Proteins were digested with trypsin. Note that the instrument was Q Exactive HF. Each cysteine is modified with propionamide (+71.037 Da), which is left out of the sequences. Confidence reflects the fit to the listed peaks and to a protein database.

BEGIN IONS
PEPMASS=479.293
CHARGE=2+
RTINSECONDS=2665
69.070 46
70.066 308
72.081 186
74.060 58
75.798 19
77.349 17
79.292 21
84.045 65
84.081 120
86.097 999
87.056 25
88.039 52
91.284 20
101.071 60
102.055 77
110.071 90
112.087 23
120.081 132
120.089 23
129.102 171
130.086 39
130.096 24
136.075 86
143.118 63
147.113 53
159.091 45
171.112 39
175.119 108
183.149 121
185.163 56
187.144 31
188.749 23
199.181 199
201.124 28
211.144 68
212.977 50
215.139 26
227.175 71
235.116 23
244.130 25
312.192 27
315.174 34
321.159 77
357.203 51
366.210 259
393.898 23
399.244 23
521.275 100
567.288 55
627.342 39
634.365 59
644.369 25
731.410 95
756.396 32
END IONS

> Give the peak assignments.
147.113 y1 +K | 321.159 y2 +C | 521.275 y4 +TV | 634.365 y5 +L | 731.410 y6 +P | 366.210 y6++ | 227.175 b2 +IL | 129.102 y1-H2O | 130.086 y1-NH3 | 357.203 y6-H2O++ | 199.181 a2 | 183.149 internal LP-CO | 187.144 internal LT-CO | 201.124 internal TV | 211.144 internal LP | 215.139 internal LT | 312.192 internal PLT | 70.066 imm P | 72.081 imm V | 74.060 imm T | 84.081 imm K-NH3 | 86.097 imm L/I

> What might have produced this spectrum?
1. ILPLTVCK, 0.98

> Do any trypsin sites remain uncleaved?
Zero missed sites.

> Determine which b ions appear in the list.
b2.